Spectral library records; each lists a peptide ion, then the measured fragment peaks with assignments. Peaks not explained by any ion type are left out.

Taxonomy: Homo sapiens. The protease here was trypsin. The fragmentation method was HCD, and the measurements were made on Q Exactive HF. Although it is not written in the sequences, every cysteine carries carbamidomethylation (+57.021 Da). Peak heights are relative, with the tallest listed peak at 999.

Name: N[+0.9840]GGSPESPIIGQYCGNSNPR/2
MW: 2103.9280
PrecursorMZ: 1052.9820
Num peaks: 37
175.118 51 y1+
183.150 36 int. PI-CO
199.107 37 int. PE-CO
211.144 45 int. PI
227.104 127 int. PE
272.174 169 y2+
296.125 62 int. SPE-H2O
298.176 43 int. SPI
314.136 268 int. SPE
317.110 50 b4+
386.214 46 y3+
473.247 56 y4+
524.271 101 int. PESPI
525.202 54 b6-H2O+
543.202 76 b6+
612.228 175 b7-H2O+
630.237 173 b7+
637.358 80 int. PESPII
644.316 105 y6+
738.367 152 y13++
781.872 38 y14++
782.374 42 y14++ 13C
804.347 174 y7+
822.369 72 b9-H2O+
840.381 112 b9+
886.395 43 y16-NH3++
935.435 50 b10-H2O+
953.472 77 b10+
967.412 244 y8+
1095.473 135 y9+
1135.456 45 y10-NH3+
1152.496 999 y10+
1265.579 417 y11+
1378.628 62 y12+
1475.689 738 y13+
1562.722 225 y14+
1691.758 44 y15+
Estimated probability: 95%